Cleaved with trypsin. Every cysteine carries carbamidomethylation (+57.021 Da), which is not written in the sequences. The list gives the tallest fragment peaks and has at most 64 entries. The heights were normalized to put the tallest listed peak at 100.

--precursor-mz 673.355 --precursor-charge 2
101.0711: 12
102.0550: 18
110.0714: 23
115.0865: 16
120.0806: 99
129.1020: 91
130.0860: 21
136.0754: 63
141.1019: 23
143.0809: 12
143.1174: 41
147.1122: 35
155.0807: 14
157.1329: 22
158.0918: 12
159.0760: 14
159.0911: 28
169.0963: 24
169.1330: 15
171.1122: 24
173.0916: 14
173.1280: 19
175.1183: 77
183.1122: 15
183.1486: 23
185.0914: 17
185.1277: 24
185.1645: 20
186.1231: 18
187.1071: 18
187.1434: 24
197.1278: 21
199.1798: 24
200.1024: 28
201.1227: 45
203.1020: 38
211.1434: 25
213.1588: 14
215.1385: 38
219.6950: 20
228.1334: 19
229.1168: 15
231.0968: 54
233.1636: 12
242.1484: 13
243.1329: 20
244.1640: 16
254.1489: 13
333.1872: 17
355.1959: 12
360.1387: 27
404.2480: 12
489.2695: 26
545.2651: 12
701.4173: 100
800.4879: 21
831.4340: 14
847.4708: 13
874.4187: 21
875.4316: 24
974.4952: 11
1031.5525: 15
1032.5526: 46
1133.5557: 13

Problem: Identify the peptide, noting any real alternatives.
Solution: TQ[Deamidated]EWVPSIGLSK
Certainty: 99%
Not ruled out: none close

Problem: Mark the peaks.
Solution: imm. E = 102.0550; y1-H2O = 129.1020; y1-NH3 = 130.0860; y1 = 147.1122; imm. W = 159.0911; a2 = 203.1020; b2 = 231.0968; PSIG internal = 355.1959; b3 = 360.1387; y4 = 404.2480; y7 = 701.4173; y8 = 800.4879

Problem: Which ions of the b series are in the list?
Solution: b2 and b3.